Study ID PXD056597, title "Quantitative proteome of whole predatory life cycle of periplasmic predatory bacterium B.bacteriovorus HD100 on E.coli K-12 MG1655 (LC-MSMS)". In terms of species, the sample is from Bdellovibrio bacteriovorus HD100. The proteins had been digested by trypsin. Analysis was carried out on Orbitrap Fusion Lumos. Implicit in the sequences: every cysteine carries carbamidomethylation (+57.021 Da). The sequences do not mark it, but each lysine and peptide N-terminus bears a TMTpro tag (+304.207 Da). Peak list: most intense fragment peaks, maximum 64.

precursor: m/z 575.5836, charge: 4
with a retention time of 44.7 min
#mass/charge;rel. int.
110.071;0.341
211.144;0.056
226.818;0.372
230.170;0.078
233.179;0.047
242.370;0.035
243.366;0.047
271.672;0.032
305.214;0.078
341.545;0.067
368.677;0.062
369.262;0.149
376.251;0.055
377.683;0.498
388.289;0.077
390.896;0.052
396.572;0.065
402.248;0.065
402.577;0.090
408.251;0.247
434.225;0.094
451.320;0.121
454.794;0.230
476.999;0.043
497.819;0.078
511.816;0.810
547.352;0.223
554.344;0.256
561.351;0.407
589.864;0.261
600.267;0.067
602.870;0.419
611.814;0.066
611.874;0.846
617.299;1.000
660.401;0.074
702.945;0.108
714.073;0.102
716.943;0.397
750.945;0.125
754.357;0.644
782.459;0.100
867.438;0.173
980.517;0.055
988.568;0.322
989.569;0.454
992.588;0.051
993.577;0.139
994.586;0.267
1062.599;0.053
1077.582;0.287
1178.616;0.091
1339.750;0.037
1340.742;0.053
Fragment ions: {"110.071": "H immonium", "211.144": "internal PL", "305.214": "cleaved tag", "368.677": "y7-H2O++", "369.262": "b1++", "377.683": "y7++", "434.225": "y8++", "454.794": "b3++", "511.816": "b4++", "561.351": "b5++", "600.267": "y6-NH3", "602.870": "b6-H2O++", "611.874": "b6++", "617.299": "y6", "660.401": "b7++", "716.943": "b8++", "754.357": "y7", "867.438": "y8", "980.517": "y9", "989.569": "b14-H2O++", "1077.582": "y10", "1178.616": "y11"}
Best hit: KGNNVTPLIHGGAQER
Confidence in the match: 99%
Mods: only the fixed ones
Chemical formula: C87[13C]14H169N27[15N]4O29
Theoretical neutral mass: 2298.3054 Da
Error: -0.0 ppm
Bond coverage: 9 of 15
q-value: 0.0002
Source protein: cysteine desulfurase (sufS, Q6MLR8)
Residues: 228-243
Observed mass: 2298.305 Da